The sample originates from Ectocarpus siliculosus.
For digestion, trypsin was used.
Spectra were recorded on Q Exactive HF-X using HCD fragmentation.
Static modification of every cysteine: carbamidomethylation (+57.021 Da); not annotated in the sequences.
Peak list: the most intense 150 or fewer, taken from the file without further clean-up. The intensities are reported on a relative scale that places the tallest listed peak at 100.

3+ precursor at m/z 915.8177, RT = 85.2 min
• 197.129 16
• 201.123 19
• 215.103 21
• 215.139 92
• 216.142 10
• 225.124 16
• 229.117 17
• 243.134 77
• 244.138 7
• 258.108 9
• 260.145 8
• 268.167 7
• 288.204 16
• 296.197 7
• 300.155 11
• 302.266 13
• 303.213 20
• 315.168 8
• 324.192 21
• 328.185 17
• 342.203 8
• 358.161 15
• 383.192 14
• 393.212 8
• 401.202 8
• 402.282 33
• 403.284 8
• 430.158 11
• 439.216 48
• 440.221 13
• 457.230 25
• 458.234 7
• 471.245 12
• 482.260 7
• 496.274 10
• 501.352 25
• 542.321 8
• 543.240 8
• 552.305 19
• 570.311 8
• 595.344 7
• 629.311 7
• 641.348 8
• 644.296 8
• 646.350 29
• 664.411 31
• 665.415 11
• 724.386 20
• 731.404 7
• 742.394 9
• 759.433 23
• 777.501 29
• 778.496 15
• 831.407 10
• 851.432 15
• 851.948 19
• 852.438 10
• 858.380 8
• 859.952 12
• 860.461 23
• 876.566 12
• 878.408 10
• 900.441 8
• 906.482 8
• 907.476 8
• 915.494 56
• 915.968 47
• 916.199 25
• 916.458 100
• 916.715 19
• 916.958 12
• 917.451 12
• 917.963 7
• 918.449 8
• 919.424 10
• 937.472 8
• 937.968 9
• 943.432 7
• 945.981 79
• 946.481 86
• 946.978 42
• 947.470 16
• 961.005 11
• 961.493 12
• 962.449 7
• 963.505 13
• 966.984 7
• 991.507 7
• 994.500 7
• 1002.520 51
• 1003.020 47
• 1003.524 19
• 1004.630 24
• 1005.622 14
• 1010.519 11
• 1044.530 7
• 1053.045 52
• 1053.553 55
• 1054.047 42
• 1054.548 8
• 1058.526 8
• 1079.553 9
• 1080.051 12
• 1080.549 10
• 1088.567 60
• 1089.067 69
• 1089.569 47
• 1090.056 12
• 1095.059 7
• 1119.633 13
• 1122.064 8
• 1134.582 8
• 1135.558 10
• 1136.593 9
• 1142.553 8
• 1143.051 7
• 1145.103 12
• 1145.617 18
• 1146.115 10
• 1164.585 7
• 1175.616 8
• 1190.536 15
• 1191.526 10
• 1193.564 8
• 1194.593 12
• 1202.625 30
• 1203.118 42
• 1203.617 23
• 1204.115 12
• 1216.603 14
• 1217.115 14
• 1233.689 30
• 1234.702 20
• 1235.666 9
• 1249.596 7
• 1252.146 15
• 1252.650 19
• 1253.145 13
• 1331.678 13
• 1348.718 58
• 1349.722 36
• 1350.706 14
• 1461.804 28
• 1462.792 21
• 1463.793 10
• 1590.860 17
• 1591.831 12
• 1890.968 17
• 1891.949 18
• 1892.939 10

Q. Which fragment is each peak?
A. 303.213 = y2 | 402.282 = y3 | 501.352 = y4 | 664.411 = y5 | 777.501 = y6 | 876.566 = y7 | 1004.630 = y8 | 1119.633 = y9 | 1233.689 = y10 | 1348.718 = y11 | 1461.804 = y12 | 731.404 = y12++ | 1590.860 = y13 | 859.952 = y14++ | 1890.968 = y16 | 945.981 = y16++ | 1002.520 = y17++ | 1053.045 = y18++ | 1088.567 = y19++ | 1145.103 = y20++ | 1202.625 = y21++ | 1252.146 = y22++ | 243.134 = b2 | 342.203 = b3 | 457.230 = b4 | 570.311 = b5 | 641.348 = b6 | 742.394 = b7 | 1331.678 = y11-NH3 | 851.432 = y14-NH3++ | 937.472 = y16-NH3++ | 1044.530 = y18-NH3++ | 1079.553 = y19-H2O++ | 1136.593 = y20-NH3++ | 225.124 = b2-H2O | 324.192 = b3-H2O | 439.216 = b4-H2O | 552.305 = b5-H2O | 724.386 = b7-H2O | 215.139 = a2 | 542.321 = a5 | 201.123 = internal-DL-CO | 215.103 = internal-VD | 229.117 = internal-DL | 258.108 = internal-QE | 300.155 = internal-DLA | 328.185 = internal-LVD | 358.161 = internal-EID | 401.202 = internal-DLAT | 430.158 = internal-GDQE | 216.142 = a2 13C | 244.138 = b2 13C | 403.284 = y3 13C | 440.221 = b4-H2O 13C | 458.234 = b4 13C | 665.415 = y5 13C | 937.968 = y16-NH3++ 13C | 946.481 = y16++ 13C | 946.978 = y16++ 13C2 | 1003.020 = y17++ 13C | 1003.524 = y17++ 13C2 | 1053.553 = y18++ 13C | 1054.047 = y18++ 13C2 | 1054.548 = y18++ 13C3 | 1080.051 = y19-H2O++ 13C | 1080.549 = y19-H2O++ 13C2 | 1089.067 = y19++ 13C | 1089.569 = y19++ 13C2 | 1203.118 = y21++ 13C | 1203.617 = y21++ 13C2 | 1204.115 = y21++ 13C3 | 1234.702 = y10 13C | 1252.650 = y22++ 13C | 1253.145 = y22++ 13C2 | 1349.722 = y11 13C

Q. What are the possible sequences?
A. ELVDLATIGDQEIDNDQVLYVVKR
Confidence: 99%

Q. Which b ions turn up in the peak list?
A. b2, b3, b4, b5, b6 and b7.

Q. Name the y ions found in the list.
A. y2, y3, y4, y5, y6, y7, y8, y9, y10, y11, y12, y13, y14, y16, y17, y18, y19, y20, y21 and y22.

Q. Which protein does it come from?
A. Ubiquitin-like domain-containing protein (Esi_0092_0093, D7G8X9), residues 53 to 76.

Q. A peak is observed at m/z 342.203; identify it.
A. The ion observed at m/z 342.203 is b3. It represents the first 3 residues (ELV), charge 1+.